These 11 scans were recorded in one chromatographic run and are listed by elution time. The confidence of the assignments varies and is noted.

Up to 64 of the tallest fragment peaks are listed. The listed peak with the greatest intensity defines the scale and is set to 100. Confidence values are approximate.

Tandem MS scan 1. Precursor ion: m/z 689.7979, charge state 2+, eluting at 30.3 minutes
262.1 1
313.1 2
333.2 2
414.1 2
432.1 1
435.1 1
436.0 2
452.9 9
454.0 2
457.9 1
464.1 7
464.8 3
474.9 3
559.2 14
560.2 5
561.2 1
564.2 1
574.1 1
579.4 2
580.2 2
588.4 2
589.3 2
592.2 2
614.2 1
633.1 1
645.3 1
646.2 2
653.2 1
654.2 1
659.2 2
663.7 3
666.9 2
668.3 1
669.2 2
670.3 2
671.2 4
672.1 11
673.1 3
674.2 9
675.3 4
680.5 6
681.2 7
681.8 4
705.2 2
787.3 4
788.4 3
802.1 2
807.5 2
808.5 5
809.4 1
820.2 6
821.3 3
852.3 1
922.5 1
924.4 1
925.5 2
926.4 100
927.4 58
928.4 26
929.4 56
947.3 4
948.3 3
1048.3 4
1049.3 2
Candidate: N[Deamidated]SQTC[Carbamidomethyl]LDPEASR (confidence 0.50); alternatively NSQ[Deamidated]TC[Carbamidomethyl]LDPEASR (confidence 0.45)
The peaks do not settle the modification site.
Fragment assignments for the first candidate:
559.2  y5
674.2  y6
787.3  y7
947.3  y8
1048.3  y9
705.2  b6
820.2  b7
560.2  y5 iso1
675.3  y6 iso1
788.4  y7 iso1
821.3  b7 iso1
948.3  y8 iso1
1049.3  y9 iso1

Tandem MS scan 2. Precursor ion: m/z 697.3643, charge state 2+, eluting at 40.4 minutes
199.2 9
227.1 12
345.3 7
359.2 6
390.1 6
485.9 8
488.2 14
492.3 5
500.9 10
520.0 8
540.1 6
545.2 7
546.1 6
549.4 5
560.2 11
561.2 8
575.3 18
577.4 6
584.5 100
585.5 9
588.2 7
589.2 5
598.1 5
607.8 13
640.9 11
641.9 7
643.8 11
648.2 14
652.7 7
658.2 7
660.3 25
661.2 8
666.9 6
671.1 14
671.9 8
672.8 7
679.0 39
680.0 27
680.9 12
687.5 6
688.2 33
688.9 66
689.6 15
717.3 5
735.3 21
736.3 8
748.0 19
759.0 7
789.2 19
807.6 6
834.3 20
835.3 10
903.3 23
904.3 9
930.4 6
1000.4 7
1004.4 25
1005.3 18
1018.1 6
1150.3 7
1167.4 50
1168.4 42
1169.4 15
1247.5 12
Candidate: LIYTNEN[Deamidated]GEIVK (confidence 0.95)
Chemical formula: C62H100N14O22
Error: +0.3 ppm
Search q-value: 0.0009
Fragment assignments:
359.2  y3
488.2  y4
545.2  y5
660.3  y6
789.2  y7
903.3  y8
1004.4  y9
1167.4  y10
584.5  y10++
640.9  y11++
227.1  b2
390.1  b3
1247.5  b11
575.3  y10-H2O++
588.2  b5-NH3
717.3  b6-NH3
199.2  a2
688.2  prec-H2O++
661.2  y6 iso1
904.3  y8 iso1
1005.3  y9 iso1
1168.4  y10 iso1

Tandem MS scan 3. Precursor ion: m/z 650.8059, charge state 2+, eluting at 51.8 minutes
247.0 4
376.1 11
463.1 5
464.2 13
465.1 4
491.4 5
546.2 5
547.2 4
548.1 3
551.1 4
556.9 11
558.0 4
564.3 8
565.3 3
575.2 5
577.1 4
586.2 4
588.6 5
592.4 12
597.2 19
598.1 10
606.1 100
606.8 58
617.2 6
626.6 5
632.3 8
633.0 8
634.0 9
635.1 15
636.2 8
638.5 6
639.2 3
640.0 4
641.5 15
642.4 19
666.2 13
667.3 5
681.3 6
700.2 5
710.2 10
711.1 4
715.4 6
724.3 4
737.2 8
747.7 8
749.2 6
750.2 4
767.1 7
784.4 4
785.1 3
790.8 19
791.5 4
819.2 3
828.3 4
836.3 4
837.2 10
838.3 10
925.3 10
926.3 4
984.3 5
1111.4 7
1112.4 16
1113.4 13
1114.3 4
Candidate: FVESTAN[Deamidated]SFQVA (confidence 0.98)
Chemical formula: C58H85N13O21
Error: -0.8 ppm
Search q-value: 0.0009
Fragment assignments:
464.2  y4
551.1  y5
666.2  y6
737.2  y7
838.3  y8
925.3  y9
247.0  b2
376.1  b3
463.1  b4
635.1  b6
750.2  b7
837.2  b8
984.3  b9
1112.4  b10
546.2  b5-H2O
617.2  b6-H2O
819.2  b8-H2O
641.5  prec-H2O++
465.1  y4 iso1
636.2  b6 iso1
667.3  y6 iso1
926.3  y9 iso1
1113.4  b10 iso1

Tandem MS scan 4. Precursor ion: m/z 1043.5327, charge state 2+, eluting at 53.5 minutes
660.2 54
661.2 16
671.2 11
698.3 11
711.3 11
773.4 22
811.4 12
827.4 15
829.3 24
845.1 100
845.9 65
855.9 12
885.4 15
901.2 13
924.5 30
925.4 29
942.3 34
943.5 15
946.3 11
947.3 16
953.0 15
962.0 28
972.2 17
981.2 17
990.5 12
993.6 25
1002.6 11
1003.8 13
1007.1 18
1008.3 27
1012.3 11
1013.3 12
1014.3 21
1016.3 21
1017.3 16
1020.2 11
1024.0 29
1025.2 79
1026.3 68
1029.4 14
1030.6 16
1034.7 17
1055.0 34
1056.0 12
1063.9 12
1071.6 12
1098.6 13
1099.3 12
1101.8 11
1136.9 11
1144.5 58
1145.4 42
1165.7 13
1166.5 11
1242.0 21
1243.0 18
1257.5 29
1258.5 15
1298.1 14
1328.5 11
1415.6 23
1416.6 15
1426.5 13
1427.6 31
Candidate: ASAEQALSALN[Deamidated]GAQIGSQNVR (confidence 0.85); alternatively ASAEQALSALNGAQ[Deamidated]IGSQNVR (confidence 0.05)
The peaks do not settle the modification site.
Chemical formula: C85H144N28O33
Error: +2.8 ppm
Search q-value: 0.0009
Fragment assignments for the first candidate:
660.2  y6
773.4  y7
1029.4  y10
1144.5  y11
1257.5  y12
1328.5  y13
1415.6  y14
671.2  b7
829.3  b9
942.3  b10
1034.7  prec-H2O++
661.2  y6 iso1
943.5  b10 iso1
1145.4  y11 iso1
1258.5  y12 iso1
1416.6  y14 iso1

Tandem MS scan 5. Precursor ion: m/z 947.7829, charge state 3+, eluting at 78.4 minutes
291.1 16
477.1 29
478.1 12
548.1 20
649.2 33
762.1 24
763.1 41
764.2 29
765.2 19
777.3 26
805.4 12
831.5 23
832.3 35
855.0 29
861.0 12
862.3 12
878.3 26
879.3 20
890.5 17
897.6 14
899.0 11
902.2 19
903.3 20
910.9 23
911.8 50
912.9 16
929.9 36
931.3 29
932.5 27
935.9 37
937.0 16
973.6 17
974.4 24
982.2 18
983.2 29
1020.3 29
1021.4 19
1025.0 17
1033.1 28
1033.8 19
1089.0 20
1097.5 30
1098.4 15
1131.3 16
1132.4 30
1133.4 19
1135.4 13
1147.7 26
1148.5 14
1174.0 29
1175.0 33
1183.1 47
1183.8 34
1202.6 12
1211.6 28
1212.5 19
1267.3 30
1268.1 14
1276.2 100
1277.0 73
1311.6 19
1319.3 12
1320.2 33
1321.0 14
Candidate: TYHGN[Deamidated]GINFGDGFVEVLAATQTAGESGK (confidence 0.65); alternatively TYHGNGIN[Deamidated]FGDGFVEVLAATQTAGESGK (confidence 0.10)
The peaks do not settle the modification site.
Fragment assignments for the first candidate:
291.1  y3
477.1  y5
548.1  y6
649.2  y7
777.3  y8
878.3  y9
1020.3  y11
890.5  y18++
805.4  b15++
855.0  b16++
911.8  b17++
1033.1  b20++
1147.7  b22++
1183.1  b23++
1276.2  b25++
931.3  y10-H2O
973.6  b19-H2O++
1174.0  b23-H2O++
1202.6  b24-H2O++
1211.6  b24++ or y25-H2O++
478.1  y5 iso1
1021.4  y11 iso1

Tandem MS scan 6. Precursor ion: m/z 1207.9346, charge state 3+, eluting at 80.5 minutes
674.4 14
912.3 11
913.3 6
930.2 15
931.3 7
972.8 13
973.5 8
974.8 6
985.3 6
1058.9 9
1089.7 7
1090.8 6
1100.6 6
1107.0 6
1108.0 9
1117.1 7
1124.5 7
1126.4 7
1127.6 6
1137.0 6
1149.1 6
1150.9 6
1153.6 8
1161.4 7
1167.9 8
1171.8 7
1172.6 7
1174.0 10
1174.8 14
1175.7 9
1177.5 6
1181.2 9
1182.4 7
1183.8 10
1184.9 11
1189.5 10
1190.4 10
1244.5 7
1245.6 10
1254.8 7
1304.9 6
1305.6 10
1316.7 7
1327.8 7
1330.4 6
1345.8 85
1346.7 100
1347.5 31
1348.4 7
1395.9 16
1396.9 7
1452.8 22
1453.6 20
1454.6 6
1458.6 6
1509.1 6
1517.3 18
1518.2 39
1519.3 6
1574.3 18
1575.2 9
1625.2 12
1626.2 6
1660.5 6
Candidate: DSVATLEDVPFVDNDVTLDKVPPVGQSLYDESR with an M+2 precursor (confidence 0.85)
Chemical formula: C158H247N39O58
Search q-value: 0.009
Fragment assignments:
1153.6  y10
674.4  y12++
1174.0  y21++
1345.8  y24++
1452.8  y26++
1517.3  y27++
1574.3  y28++
930.2  b9
1137.0  b21++
912.3  b9-H2O
1245.6  a12
1108.0  y20-NH3++ or y20-H2O++
913.3  b9-H2O iso1
931.3  b9 iso1

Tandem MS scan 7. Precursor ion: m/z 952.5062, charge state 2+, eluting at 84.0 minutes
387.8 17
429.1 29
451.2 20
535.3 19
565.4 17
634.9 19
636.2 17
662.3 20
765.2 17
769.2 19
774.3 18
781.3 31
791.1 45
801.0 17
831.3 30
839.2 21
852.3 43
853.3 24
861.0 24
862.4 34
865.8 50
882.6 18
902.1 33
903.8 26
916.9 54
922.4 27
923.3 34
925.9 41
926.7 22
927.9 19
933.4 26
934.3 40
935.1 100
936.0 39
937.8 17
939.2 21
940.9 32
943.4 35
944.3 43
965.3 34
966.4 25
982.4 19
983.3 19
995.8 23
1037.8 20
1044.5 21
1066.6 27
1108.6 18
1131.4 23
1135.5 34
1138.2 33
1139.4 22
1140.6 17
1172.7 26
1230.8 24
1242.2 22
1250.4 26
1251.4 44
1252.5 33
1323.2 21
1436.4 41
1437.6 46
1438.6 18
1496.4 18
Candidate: QLLIN[Deamidated]ADGIIESTFSPGK (confidence 0.65)
Fragment assignments:
387.8  y4
535.3  y5
852.3  y8
965.3  y9
1135.5  y11
1250.4  y12
1436.4  y14
769.2  b7
939.2  b9
451.2  b4-NH3
565.4  b5-H2O
922.4  b9-NH3
636.2  y6 or b6-H2O
943.4  prec-H2O++
944.3  prec-NH3++
853.3  y8 iso1
966.4  y9 iso1
1437.6  y14 iso1

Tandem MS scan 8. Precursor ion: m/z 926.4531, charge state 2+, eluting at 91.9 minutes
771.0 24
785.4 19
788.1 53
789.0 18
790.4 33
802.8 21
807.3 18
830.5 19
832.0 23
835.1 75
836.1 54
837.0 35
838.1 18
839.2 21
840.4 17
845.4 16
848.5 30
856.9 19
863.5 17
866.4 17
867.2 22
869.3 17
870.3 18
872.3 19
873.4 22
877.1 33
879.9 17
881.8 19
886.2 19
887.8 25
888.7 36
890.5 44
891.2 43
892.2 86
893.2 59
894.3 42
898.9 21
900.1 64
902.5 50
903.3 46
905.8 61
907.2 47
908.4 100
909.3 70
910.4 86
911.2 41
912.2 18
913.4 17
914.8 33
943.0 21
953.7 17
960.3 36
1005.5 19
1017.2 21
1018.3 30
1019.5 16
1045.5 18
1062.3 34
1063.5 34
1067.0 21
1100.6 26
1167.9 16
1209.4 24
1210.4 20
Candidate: N[Deamidated]GVEEIFGLGPLSDFEK (confidence 0.45)
Fragment assignments:
835.1  y7
892.2  y8
1005.5  y9
1062.3  y10
960.3  b9
1017.2  b10
1209.4  y11 or b12-H2O
893.2  y8 iso1

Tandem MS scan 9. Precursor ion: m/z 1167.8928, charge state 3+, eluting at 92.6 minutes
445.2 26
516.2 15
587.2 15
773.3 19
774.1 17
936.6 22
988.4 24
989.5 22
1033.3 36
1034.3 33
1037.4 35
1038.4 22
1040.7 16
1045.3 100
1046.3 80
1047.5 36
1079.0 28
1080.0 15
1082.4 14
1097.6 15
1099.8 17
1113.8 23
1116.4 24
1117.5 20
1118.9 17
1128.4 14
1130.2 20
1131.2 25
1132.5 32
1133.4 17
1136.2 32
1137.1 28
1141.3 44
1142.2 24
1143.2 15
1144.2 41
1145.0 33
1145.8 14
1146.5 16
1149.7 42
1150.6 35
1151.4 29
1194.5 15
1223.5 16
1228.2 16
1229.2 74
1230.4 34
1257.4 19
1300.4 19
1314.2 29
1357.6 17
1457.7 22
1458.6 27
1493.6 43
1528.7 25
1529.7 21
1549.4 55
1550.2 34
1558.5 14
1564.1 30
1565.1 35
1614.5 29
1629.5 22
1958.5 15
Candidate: QFGGFVSDYEVAEEASQLQADLAGSKWAAAVQ[Deamidated]K (confidence 0.15); alternatively QFGGFVSDYEVAEEASQLQADLAGSKWAAAVQK with an M+1 precursor (confidence 0.10); alternatively QFGGFVSDYEVAEEASQLQ[Deamidated]ADLAGSKWAAAVQK (confidence 0.05); alternatively QFGGFVSDYEVAEEASQ[Deamidated]LQADLAGSKWAAAVQK (confidence 0.05)
Fragment assignments for the first candidate:
936.6  y18++
1037.4  y20++
1130.2  b10
1229.2  b11
1558.5  b14
1629.5  b15
1079.0  b20++
1136.2  b21++
1228.2  b23++
1257.4  b24++
1457.7  b27++
1493.6  b28++
1528.7  b29++
1564.1  b30++
1300.4  b12 or b25++

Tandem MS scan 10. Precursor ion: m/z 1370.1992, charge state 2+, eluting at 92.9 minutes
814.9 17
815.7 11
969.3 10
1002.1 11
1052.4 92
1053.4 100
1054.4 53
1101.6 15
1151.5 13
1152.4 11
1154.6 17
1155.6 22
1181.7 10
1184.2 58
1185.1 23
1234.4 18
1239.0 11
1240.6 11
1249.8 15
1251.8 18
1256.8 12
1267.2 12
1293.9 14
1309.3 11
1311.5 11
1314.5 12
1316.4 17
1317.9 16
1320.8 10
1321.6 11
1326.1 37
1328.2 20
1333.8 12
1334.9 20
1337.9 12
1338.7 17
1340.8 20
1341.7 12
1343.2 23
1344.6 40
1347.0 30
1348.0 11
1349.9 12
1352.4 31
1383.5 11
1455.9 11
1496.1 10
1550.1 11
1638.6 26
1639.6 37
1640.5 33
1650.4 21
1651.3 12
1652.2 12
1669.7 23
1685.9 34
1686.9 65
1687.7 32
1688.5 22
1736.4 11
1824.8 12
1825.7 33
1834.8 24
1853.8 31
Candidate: TALDSIDGITIGSLDDVPGGAVTTFFR with an M+1 precursor (confidence 0.60)
Fragment assignments:
1052.4  y10
1151.5  y11
1638.6  y16
1686.9  b17
1834.8  y18-H2O
969.3  b10-H2O
1152.4  y11 iso1
1687.7  b17 iso1

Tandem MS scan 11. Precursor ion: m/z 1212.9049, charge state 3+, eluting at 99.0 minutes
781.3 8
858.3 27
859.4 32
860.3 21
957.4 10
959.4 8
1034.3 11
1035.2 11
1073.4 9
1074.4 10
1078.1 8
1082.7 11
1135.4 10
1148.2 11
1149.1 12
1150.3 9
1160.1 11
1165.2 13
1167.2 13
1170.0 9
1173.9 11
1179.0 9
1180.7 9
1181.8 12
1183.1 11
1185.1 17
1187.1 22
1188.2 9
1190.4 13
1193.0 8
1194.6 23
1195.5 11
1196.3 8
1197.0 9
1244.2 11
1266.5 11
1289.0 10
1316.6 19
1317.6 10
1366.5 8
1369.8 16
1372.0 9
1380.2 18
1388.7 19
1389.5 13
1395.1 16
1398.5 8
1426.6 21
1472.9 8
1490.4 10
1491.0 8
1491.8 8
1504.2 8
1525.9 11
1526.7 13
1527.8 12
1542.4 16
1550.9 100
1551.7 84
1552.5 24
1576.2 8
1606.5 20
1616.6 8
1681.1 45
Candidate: FQMEPNTGVTFDDVAGVDEAKQDFMEVVEFLK with an M+1 precursor (confidence 0.80)
Fragment assignments:
1135.4  y20++
1193.0  y21++
1266.5  y22++
1316.6  y23++
1681.1  y30++
1550.9  y28++ or b28++

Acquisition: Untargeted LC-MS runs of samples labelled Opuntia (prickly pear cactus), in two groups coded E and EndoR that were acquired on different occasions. The protease here was trypsin. Fragment ions were generated by CID. Fragment m/z values are accurate only to about 0.5.